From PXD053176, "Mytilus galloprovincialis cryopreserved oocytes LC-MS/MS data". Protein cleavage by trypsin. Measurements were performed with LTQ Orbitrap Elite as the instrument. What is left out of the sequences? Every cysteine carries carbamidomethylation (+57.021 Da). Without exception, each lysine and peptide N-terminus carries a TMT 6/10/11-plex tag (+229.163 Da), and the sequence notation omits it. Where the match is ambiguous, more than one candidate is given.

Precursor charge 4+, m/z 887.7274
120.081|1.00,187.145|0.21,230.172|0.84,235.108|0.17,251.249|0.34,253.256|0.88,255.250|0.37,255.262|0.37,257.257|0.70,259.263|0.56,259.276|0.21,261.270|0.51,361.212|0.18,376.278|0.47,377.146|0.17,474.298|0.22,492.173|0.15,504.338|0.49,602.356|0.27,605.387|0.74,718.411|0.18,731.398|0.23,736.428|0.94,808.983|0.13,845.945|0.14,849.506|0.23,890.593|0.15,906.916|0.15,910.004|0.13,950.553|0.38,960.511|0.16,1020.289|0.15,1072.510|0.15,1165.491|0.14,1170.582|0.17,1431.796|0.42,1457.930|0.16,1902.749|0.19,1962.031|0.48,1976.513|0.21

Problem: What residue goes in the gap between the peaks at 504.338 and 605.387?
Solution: Gap 101.049: threonine (T), residue mass 101.048.

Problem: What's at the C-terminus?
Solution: Lysine, written K.

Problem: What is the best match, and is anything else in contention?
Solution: {"MIQEIDKDGSGTIDFNDFLTIMTQK": "very high, 99%"}

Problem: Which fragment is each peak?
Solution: immonium F at 120.081, cleaved tag at 230.172, b1 at 361.212, y1 at 376.278, int(DFN) at 377.146, b2 at 474.298, int(DFND) at 492.173, y2 at 504.338, b3 at 602.356, y3 at 605.387, y4-H2O at 718.411, b4 at 731.398, y4 at 736.428, y5 at 849.506, y6 at 950.553, b8 at 1431.796, b14 at 1962.031

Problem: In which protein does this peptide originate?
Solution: Centrin-1 (MGAL_10B060771, A0A8B6BX68), residues 71 to 95.

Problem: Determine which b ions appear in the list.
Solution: b1, b2, b3, b4, b8 and b14.